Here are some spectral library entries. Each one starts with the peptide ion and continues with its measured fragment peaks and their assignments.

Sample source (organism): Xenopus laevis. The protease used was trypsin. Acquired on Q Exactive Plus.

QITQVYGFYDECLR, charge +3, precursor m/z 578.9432
120.074 28
120.081 488 F immonium
136.065 47
136.076 999 Y immonium
175.118 110 y1
177.102 38
214.154 39 a2
230.114 109 int. TQ
242.149 46 b2
283.144 29
329.180 37 int. TQV
355.066 35
357.069 39
391.212 84 y3
453.247 57 b4-H2O
454.235 43 b4-NH3
471.256 58 b4
480.804 125
498.807 29
502.242 38 y4-H2O
520.251 253 y4
552.310 43 b5-H2O
553.302 35 b5-NH3
570.324 94 b5
635.280 375 y5
798.343 323 y6
945.405 42 y7
946.423 42
1002.426 225 y8
Match confidence: 99%

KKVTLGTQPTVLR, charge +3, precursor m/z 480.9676
101.071 98 Q immonium
129.102 104 b2++
136.075 373
173.127 63
175.118 173 y1
183.148 90
184.072 66
185.055 54
193.097 248
202.082 111
230.076 96
269.121 54
279.124 58
285.041 84
288.201 57 y2
293.190 95 y5++
334.197 57
366.197 242
387.270 74 y3
394.857 90
425.076 79
461.241 63
463.771 77
488.314 166 y4
521.248 209
567.358 62 y5-H2O
585.371 999 y5
610.826 106
611.318 177
634.324 63
667.382 225
728.464 62 b7
731.389 78
Match confidence: 99%

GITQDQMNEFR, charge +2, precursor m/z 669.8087
99.396 130
101.071 90 Q immonium
119.081 256
120.081 54 F immonium
143.118 874 a2
149.045 65
171.112 428 b2
175.118 210 y1
195.076 72
230.113 282 int. TQ
239.095 58
272.160 83 b3
322.187 383 y2
328.115 48
345.140 96 int. TQD
355.068 65
359.028 344
361.025 336
430.088 52
446.233 84
525.229 68 y8-H2O++
548.237 62
557.288 55
565.270 264 y4
634.426 74
642.453 78
652.435 259
696.312 337 y5
807.348 78 y6-NH3
824.371 423 y6
939.398 999 y7
1050.411 81
1067.440 205
1168.511 357 y9
1169.495 172
Match confidence: 99%

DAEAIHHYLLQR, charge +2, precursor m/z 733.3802
110.071 319 H immonium
175.118 222 y1
187.071 212 b2
283.138 395
316.111 381 b3
358.883 240
387.149 924 b4
396.220 284
438.849 964
472.828 374
555.701 740
692.403 734 y5
829.458 997 y6
966.515 999 y7
1319.136 264
Match confidence: 99%